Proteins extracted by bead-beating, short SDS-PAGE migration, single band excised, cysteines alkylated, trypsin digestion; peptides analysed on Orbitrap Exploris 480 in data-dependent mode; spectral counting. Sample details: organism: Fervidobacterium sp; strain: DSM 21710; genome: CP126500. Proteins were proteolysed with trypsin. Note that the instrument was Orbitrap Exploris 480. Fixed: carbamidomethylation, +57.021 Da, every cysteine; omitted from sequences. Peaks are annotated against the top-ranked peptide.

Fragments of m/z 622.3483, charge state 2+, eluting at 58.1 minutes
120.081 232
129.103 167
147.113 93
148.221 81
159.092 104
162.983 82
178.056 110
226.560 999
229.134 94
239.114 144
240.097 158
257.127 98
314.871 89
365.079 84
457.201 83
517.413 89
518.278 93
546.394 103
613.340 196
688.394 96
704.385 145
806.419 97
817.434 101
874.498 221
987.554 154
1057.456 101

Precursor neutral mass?
1242.682 Da, which is the difference m/z − 1.00728 multiplied by 2.

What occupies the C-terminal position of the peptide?
Lysine, i.e. K.

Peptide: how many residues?
11 residues.

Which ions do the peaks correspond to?
147.113 [y1 +K] | 518.278 [y4 +EEL] | 704.385 [y6 +SV] | 874.498 [y8 +GI] | 987.554 [y9 +I] | 257.127 [b2 +QQ] | 129.103 [y1-H2O] | 239.114 [b2-H2O] | 240.097 [b2-NH3] | 229.134 [a2] | 613.340 [precursor-H2O++]

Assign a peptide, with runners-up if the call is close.
QQIGISVEELK (confidence 99%)

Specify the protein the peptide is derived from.
Pyruvate, phosphate dikinase (ENT78_04970, A0A7V4NGH9, Fervidobacterium pennivorans), residues 365 to 375.

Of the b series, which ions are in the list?
b2.

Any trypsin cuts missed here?
No missed cleavages.